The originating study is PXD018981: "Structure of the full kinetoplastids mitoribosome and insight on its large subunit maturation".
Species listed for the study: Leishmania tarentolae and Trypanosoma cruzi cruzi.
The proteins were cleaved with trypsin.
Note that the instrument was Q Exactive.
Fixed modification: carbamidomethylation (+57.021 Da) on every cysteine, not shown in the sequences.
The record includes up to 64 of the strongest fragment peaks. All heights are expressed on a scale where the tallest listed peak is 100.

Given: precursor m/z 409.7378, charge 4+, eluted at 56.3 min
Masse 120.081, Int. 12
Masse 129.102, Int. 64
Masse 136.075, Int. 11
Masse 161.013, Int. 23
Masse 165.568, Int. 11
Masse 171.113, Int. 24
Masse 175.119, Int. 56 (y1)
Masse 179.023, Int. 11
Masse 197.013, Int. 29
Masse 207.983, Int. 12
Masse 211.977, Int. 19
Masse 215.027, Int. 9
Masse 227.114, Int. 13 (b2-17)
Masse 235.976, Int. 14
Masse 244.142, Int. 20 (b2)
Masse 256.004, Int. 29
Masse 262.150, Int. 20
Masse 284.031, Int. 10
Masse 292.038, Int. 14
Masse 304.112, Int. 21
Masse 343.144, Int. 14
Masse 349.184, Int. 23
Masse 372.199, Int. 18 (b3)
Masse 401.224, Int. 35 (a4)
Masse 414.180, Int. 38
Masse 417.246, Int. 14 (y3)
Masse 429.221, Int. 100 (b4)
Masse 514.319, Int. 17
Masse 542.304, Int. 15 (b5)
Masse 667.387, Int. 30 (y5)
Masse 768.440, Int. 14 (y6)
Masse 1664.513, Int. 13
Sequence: RSQGLPTKTHLLER
How sure: 0.99
Calculated mass: 1634.9216 Da
Precursor mass error: +0.3 ppm
Explained intensity: 42%
Cleavages seen: 8 of 13
Residues whose order the peaks leave open: R1-S2, P6-K8, H10-L11, L12-E13